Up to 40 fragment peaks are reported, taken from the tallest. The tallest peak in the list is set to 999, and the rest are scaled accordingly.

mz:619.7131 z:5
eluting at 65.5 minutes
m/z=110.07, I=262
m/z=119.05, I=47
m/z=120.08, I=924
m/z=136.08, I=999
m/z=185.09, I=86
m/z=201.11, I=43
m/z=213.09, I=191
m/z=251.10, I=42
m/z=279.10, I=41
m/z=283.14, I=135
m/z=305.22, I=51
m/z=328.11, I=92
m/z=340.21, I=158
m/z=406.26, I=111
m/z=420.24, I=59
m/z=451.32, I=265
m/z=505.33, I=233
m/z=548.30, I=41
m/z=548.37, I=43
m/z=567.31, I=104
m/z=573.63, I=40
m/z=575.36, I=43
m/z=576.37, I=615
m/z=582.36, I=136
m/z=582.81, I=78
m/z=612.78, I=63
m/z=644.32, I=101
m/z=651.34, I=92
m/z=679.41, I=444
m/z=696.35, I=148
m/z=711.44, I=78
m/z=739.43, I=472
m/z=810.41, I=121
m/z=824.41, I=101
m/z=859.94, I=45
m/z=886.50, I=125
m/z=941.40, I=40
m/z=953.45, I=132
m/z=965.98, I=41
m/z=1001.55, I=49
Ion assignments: 451.32 y1 +K(+304.21), 582.36 y2 +M, 679.41 y3 +P, 340.21 y3++, 1001.55 y7, 582.81 y8++ +Y, 651.34 y9++ +H, 810.41 y12++ +GNF, 859.94 y13++ +V, 573.63 y13+++, 644.32 y15+++ +PD, 406.26 b1 +(+304.21)-T, 505.33 b2 +V, 576.37 b3 +A, 739.43 b4 +Y, 886.50 b5 +F, 548.37 a3, 711.44 a4, 185.09 internal DP-CO, 213.09 internal DP, 251.10 internal YD-CO, 279.10 internal YD, 328.11 internal DPD, 110.07 immonium H, 120.08 immonium F, 136.08 immonium Y, 305.22 cleaved tag
Sequence: (+304.21)-TVAYFYDPDVGNFHYGAGHPMK(+304.21)
How sure: 0.99
Chemical formula: C132[13C]14H206N30[15N]4O38S | Precursor mass error: -0.4 ppm | Bond coverage: 14 of 21 | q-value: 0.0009 | Source protein: Histone deacetylase 3 (HDAC3, O15379) | Location: 4-25 | Species: Homo sapiens | Measured neutral mass: 3093.529 Da | Residues whose order the peaks leave open: Y6-D7, P8-D9, G11-F13, G16-H19

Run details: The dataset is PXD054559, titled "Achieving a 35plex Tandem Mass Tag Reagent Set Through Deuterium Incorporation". Source organism: Homo sapiens. The digest was prepared with trypsin. The method of fragmentation was HCD.